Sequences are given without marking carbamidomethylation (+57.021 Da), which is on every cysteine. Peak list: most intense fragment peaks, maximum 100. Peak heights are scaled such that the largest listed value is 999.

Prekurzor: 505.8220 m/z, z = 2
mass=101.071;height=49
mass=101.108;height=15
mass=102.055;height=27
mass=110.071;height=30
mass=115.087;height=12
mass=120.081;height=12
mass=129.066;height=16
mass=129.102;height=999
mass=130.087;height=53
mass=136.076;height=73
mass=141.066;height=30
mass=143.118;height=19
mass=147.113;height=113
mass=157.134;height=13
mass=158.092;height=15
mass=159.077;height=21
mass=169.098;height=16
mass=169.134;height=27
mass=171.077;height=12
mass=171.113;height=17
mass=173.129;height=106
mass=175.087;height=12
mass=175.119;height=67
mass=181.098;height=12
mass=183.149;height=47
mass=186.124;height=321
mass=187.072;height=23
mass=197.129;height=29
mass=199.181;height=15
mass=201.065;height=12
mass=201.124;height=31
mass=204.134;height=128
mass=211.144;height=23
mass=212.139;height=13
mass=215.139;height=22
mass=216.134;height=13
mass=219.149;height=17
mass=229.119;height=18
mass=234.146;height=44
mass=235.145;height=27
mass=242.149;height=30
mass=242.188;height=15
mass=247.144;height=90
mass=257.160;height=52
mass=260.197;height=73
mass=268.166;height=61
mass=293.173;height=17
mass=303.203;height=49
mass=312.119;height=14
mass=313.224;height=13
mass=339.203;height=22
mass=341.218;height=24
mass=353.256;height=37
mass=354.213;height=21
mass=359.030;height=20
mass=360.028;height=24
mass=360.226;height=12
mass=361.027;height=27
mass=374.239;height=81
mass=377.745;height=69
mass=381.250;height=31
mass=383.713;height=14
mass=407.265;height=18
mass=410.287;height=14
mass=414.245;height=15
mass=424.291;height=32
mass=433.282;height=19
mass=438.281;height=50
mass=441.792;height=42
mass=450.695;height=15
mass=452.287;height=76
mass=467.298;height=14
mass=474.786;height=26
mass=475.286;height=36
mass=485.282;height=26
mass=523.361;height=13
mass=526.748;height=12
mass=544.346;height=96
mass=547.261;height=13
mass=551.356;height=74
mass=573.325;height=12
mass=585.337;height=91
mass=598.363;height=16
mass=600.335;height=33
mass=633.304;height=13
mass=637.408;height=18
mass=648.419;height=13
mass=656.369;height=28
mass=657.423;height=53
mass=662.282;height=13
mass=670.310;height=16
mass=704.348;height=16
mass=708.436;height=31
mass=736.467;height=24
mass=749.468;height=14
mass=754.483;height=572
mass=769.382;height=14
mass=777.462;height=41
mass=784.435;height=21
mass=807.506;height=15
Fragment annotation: 147.113 is y1, 204.134 is y2, 303.203 is y3, 374.239 is y4, 544.346 is y6, 657.423 is y7, 754.483 is y8, 377.745 is y8^2, 441.792 is y9^2, 129.066 is b2, 257.160 is b3, 354.213 is b4, 467.298 is b5, 637.408 is b7, 708.436 is b8, 807.506 is b9, 129.102 is y1-18, 130.087 is y1-17, 186.124 is y2-18, 433.282 is y9-17^2, 101.071 is a2, 242.149 is internal-GIA, 268.166 is internal-PIG, 341.218 is internal-GIAV, 381.250 is internal-PIGI, 452.287 is internal-PIGIA, 551.356 is internal-PIGIAV, 101.108 is immonium K
First choice: AGKPIGIAVGK (99%)
PTMs: none
Formula: C46H83N13O12
Monoisotopic mass: 1009.6284 Da
Error: +1.0 ppm
Explained intensity: 63%
Bonds covered: 8 of 10
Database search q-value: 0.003
Protein's organism: Burkholderia thailandensis
Neutral mass: 1009.629 Da
Specificity: one end was not made by the enzyme

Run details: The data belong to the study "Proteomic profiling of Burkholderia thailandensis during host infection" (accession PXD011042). Species in the dataset: Homo sapiens and Burkholderia thailandensis. The sample: extract: total lysate (input); fraction: gel band 9. Proteins were subjected to digestion with trypsin. These spectra were measured on Q Exactive.